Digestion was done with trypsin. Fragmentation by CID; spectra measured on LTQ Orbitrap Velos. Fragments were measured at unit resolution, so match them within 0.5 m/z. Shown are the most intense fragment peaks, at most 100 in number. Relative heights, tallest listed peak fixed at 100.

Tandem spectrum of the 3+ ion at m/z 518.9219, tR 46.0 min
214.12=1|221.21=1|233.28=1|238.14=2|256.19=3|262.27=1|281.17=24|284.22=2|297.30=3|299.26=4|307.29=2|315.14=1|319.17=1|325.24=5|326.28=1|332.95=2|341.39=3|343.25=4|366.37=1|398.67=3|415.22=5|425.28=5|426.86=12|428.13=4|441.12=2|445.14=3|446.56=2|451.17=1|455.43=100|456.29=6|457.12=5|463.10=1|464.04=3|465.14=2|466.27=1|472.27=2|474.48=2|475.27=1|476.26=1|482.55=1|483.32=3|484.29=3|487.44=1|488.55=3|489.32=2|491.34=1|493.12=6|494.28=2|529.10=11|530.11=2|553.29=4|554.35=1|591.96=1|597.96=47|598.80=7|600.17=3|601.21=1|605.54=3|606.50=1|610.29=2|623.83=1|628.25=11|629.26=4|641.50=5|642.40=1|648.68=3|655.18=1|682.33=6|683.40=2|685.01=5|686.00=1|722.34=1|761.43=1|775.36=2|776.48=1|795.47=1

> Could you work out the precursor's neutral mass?
Multiplying (m/z − 1.00728) by 3 gives a neutral mass of 1553.744 Da.

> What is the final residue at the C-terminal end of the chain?
Arginine, written R.

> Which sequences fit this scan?
EGSSWVGGIEKYSR (prob. 0.99)

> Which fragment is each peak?
y3 at 425.28 | y4 at 553.29 | y5 at 682.33 | y7^2+ at 426.86 | y8^2+ at 455.43 | y10^2+ at 597.96 | y11^2+ at 641.50 | y12^2+ at 685.01 | b5-18 at 529.10 | b6-18 at 628.25 | b5-18 13C at 530.11 | y4 13C at 554.35 | b6-18 13C at 629.26 | y5 13C at 683.40

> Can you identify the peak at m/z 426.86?
Ion: y7^2+. m/z: 426.86. Corresponds to the last 7 residues (GIEKYSR), charge 2+.

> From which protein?
Polyhydroxyalkanoate granule-associated protein GA2 (PP_5007, Q88D21), residues 10 to 23.

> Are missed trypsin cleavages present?
The sequence shows 1: after K11.

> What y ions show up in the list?
y3, y4, y5, y7, y8, y10, y11 and y12.